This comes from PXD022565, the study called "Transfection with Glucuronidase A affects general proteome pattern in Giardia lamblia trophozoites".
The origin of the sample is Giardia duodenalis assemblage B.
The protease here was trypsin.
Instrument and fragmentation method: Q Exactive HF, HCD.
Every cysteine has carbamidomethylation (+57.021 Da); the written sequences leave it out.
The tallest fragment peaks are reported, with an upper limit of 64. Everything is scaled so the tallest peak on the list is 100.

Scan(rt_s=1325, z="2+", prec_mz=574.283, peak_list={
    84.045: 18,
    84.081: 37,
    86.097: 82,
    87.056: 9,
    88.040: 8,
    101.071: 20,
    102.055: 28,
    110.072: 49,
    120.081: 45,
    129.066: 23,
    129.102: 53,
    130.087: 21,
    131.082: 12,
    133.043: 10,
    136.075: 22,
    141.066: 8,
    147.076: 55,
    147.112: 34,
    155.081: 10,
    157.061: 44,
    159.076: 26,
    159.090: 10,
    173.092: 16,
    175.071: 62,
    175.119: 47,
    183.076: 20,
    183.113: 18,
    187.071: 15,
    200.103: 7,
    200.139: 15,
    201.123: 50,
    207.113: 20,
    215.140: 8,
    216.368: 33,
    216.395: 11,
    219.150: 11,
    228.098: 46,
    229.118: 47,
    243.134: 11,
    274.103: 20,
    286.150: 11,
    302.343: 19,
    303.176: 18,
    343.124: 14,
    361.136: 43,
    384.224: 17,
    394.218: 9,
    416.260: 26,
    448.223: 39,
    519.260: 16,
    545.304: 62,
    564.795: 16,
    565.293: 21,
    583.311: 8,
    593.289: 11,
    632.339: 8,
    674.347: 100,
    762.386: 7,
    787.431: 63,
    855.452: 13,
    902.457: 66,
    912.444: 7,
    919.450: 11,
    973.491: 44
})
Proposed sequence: SSADLEEIQR
How sure: confident, 99%
Theoretical neutral mass: 1146.5517 Da
Share of listed intensity explained: 56%
Measured neutral mass: 1146.551 Da
Order not fixed by the main ion series: none
Peaks accounted for: 175.119 y1+, 303.176 y2+, 416.260 y3+, 545.304 y4+, 674.347 y5+, 787.431 y6+, 394.218 y6++, 902.457 y7+, 973.491 y8+, 175.071 b2+, 361.136 b4+, 286.150 y2-NH3+, 157.061 b2-H2O+, 228.098 b3-H2O+, 343.124 b4-H2O+, 147.076 a2+, 131.082 SA-CO internal, 141.066 SA-H2O internal, 159.076 SA internal, 187.071 AD internal, 215.140 LE-CO internal, 243.134 LE internal, 274.103 SAD internal, 84.045 imm. E-H2O, 86.097 imm. L/I, 88.040 imm. D, 101.071 imm. Q, 102.055 imm. E
Probably co-isolated: VETGELAPGM[Oxidation]K, 2+, precursor 574.29. Ions: 147.112 y1+, 229.118 b2+, 448.223 y4+, 519.260 y5+, 632.339 y6+, 919.450 y9+